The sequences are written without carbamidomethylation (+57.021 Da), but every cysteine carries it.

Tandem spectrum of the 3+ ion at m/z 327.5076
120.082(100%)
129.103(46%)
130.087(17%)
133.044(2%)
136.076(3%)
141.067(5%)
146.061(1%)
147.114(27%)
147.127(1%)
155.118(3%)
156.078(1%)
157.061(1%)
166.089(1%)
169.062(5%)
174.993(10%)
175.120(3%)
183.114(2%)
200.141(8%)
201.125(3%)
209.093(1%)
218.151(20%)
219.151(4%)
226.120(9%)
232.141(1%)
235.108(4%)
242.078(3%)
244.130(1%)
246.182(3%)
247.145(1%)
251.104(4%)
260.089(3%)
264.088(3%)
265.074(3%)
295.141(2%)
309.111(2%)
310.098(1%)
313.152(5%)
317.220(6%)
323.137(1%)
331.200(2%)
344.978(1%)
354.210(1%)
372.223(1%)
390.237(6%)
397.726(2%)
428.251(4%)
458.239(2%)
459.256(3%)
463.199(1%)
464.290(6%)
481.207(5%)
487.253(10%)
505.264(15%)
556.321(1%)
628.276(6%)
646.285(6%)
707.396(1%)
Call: EGSDKFVAK
Estimated probability: 99%
Mods: none | Elemental formula: C43H69N11O15 | Error: +3.6 ppm | Matched intensity: 67% | Cleavages seen: 6 of 8 | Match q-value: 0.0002 | Measured neutral mass: 979.501 Da | Residues whose order the peaks leave open: E1-G2, D4-K5
Ions assigned: immonium F 120.082, y1-H2O 129.103, y1-NH3 130.087, y1 147.114, b2-H2O 169.062, y2-H2O 200.141, y2-NH3 201.125, y2 218.151, FV-CO internal 219.151, GSD-H2O internal 242.078, DK internal 244.130, FV internal 247.145, GSD internal 260.089, y3 317.220, y6++ 354.210, y7++ 397.726, y4 464.290, b6-H2O 646.285

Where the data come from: Material from Arabidopsis thaliana was analysed. Conditions of this sample: strain: Col-0; genotype: wild type; material: seedlings (cotyledons); treatment: none (no lincomycin); time: 6 days after sowing; extract: soluble protein fraction. Enzyme: trypsin. The instrument was Q Exactive.